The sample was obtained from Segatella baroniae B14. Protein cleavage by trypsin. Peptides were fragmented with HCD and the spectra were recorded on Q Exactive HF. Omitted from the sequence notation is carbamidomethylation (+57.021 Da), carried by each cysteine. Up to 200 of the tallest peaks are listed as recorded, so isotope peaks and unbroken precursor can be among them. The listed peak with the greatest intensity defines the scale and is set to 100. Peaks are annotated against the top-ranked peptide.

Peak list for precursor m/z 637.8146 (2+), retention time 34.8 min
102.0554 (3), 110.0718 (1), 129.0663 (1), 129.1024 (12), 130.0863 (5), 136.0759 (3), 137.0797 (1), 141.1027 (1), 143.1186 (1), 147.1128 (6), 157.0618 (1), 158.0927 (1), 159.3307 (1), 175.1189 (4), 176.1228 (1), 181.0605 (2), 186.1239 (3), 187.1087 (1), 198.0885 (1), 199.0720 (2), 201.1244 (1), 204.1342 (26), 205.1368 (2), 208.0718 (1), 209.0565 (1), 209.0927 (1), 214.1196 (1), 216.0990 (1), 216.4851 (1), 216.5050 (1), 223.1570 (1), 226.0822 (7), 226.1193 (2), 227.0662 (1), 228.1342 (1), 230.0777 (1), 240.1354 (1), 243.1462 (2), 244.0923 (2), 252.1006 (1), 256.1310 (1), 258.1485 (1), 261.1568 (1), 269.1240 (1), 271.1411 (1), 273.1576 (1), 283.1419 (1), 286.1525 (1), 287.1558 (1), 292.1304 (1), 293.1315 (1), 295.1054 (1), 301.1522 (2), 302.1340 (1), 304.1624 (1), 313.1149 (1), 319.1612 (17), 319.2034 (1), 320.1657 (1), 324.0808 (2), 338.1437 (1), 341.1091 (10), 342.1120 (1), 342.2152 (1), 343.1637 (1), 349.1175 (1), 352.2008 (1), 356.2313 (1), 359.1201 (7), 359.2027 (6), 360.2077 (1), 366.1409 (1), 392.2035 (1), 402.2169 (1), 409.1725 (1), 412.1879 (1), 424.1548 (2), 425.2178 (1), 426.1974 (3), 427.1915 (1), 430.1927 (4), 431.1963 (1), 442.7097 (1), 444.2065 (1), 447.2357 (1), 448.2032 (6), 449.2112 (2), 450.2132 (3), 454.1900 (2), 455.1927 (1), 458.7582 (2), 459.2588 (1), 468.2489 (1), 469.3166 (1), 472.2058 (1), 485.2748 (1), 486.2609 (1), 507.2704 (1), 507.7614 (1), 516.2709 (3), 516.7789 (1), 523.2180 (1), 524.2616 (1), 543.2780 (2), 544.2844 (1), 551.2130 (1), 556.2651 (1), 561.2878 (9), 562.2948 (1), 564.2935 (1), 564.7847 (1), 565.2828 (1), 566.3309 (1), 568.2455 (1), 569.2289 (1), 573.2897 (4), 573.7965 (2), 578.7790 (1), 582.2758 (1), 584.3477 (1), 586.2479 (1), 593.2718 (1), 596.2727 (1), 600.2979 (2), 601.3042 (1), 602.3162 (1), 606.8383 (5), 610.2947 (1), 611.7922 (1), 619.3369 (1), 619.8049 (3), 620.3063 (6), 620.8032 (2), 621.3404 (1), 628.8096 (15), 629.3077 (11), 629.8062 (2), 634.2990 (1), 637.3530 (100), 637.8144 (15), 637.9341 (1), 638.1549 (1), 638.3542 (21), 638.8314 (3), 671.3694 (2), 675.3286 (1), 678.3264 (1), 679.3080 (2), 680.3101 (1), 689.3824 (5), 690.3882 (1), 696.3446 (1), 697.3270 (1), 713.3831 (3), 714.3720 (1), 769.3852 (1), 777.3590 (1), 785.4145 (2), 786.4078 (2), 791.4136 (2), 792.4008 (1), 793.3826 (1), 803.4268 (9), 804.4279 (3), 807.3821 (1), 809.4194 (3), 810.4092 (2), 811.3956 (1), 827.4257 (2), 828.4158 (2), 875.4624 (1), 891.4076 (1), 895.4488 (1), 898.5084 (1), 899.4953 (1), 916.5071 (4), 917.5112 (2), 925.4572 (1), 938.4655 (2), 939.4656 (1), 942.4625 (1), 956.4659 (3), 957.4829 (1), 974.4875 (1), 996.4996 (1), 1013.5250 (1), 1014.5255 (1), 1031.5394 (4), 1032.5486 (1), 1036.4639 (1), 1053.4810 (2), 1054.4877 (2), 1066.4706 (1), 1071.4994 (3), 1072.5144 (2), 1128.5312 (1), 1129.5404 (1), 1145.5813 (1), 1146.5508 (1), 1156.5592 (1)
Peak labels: 204.13 -> y2; 319.16 -> y3; 628.81 -> precursor-H2O²⁺; 637.81 -> precursor²⁺; 129.10 -> y1-H2O; 629.31 -> precursor-H2O²⁺+i; 341.11 -> b3-H2O; 561.29 -> y5; 803.43 -> y7; 226.08 -> b2-H2O; 359.12 -> b3; 448.20 -> y4; 147.11 -> y1; 689.38 -> y6; 130.09 -> y1-NH3; 916.51 -> y8; 1031.54 -> y9; 430.19 -> y4-H2O; 573.29 -> y10²⁺; 809.42 -> b7-H2O; 1071.50 -> b9; 956.47 -> b8; 804.43 -> y7+i; 516.27 -> y9²⁺; 102.06 -> a1; 186.12 -> y2-H2O; 827.43 -> b7; 629.81 -> precursor-H2O²⁺+2i; 243.15 -> int(NK); 458.76 -> y8²⁺; 244.09 -> b2; 1053.48 -> b9-H2O; 301.15 -> y3-H2O; 1054.49 -> b9-H2O+i; 785.41 -> y7-H2O; 543.28 -> y5-H2O; 671.37 -> y6-H2O; 573.80 -> y10²⁺+i; 454.19 -> b4-H2O; 917.51 -> y8+i; 205.14 -> y2+i; 938.47 -> b8-H2O; 216.10 -> a2; 562.29 -> y5+i; 586.25 -> b5; 230.08 -> int(ND); 1032.55 -> y9+i; 343.16 -> int(NDL); 485.27 -> int(NKLE); 320.17 -> y3+i; 939.47 -> b8-H2O+i; 356.23 -> int(LNK); 187.11 -> y2-NH3; 690.39 -> y6+i; 564.78 -> y10-NH3²⁺; 472.21 -> b4; 1014.53 -> y9-H2O+i; 1013.53 -> y9-H2O; 444.21 -> a4; 228.13 -> int(LN); 342.11 -> b3-H2O+i; 565.28 -> y10-NH3²⁺+i; 564.29 -> y10-H2O²⁺; 302.13 -> y3-NH3; 507.27 -> y9-H2O²⁺; 227.07 -> b2-NH3; 431.20 -> y4-H2O+i; 455.19 -> b4-H2O+i; 1145.58 -> y10; 459.26 -> y8²⁺+i; 507.76 -> y9-NH3²⁺; 469.32 -> int(LNKL); 544.28 -> y5-H2O+i; 402.22 -> y7²⁺
Ranked matches:
  ENDLNKLEDGK | near certain
Modified residues: none | Chemical formula: C52H87N15O22 | Theoretical neutral mass: 1273.6150 Da | Error: -0.3 ppm | Cleavages seen: 10 of 10 | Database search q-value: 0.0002 | Organism: Segatella baroniae